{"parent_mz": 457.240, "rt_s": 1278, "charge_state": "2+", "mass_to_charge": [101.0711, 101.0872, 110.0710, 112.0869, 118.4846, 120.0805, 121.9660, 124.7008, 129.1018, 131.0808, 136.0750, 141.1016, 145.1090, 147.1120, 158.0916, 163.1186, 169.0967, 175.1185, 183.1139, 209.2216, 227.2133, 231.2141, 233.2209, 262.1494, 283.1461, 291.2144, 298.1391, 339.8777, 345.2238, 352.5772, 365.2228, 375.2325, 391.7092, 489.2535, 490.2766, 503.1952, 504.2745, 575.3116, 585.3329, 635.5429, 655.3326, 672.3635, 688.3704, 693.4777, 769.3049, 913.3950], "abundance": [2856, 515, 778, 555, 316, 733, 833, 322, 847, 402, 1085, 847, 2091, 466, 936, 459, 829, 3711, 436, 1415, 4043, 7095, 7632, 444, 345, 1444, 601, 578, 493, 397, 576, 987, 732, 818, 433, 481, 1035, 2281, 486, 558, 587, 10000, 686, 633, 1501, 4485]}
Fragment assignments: 175.1185 y1 +R, 262.1494 y2 +S, 375.2325 y3 +L, 504.2745 y4 +E, 575.3116 y5 +A, 672.3635 y6 +P, 158.0916 y1-NH3, 655.3326 y6-NH3, 391.7092 y7-H2O^2, 298.1391 int PAE, 101.0711 imm. Q, 112.0869 imm. R-NH3
Best hit: [+42.0106]-AQPAELSR [almost certain, 99%]
Mods: acetylation on the N-terminus | Chemical formula: C38H64N12O14 | Share of listed intensity explained: 35% | Cleavages seen: 6 of 7 | Neutral mass: 912.465 Da

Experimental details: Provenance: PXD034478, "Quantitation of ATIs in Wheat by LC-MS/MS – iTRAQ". The study covers Triticum aestivum and Triticum turgidum subsp. durum. Conditions of this sample: material: wholemeal flour (grain); extract: total extractable protein (50% 1-propanol, Tris-HCl, DTT), tryptic peptides; itraq mix: control cultivar (114, 116) and ATI-silenced line (115, 117). Cleaved with trypsin. Tandem mass spectra were obtained on Q Exactive HF.